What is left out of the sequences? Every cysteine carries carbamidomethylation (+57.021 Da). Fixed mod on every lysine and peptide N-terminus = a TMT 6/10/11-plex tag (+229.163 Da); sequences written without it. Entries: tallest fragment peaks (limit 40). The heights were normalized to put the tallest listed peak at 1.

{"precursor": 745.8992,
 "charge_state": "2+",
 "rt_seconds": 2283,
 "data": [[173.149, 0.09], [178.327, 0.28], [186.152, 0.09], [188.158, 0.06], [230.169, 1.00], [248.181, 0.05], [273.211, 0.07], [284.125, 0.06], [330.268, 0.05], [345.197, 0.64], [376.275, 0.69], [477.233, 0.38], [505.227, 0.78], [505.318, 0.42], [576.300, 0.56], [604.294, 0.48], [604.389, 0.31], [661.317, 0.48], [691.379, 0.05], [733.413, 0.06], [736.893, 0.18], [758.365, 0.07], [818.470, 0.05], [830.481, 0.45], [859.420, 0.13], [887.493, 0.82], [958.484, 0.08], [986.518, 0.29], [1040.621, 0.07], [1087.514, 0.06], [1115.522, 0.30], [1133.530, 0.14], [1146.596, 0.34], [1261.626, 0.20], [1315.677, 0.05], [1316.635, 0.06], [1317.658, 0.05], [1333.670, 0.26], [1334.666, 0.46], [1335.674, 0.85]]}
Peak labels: 230.17 -> cleaved tag | 505.23 -> b2 | 376.28 -> y1 | 345.20 -> b1 | 576.30 -> a3 | 604.29 -> b3 | 661.32 -> b4 | 830.48 -> y5 | 505.32 -> y2 | 477.23 -> a2 | 1146.60 -> y8 | 604.39 -> y3 | 1115.52 -> b8 | 736.89 -> precursor-H2O^2 | 758.37 -> b5 | 284.13 -> int. GPE
Possible peptides:
- DCVGPEVEK (confidence 99%)
Chemical formula: C58[13C]8H109N13[15N]2O21S | Monoisotopic mass: 1489.7852 Da | Mass error: -0.9 ppm | Bonds covered: 8 of 8 | Protein: Phosphoglycerate kinase 1 (PGK1, P00558) | Species: Homo sapiens | Order not fixed by the main ion series: none

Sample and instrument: Organism of origin: Homo sapiens. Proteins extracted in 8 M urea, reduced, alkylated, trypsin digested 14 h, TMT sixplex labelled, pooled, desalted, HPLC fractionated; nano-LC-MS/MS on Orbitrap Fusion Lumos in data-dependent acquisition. The sample: material: cultured cells. The proteins were cleaved with trypsin. Spectra were acquired by HCD fragmentation; the instrument was Orbitrap Fusion Lumos.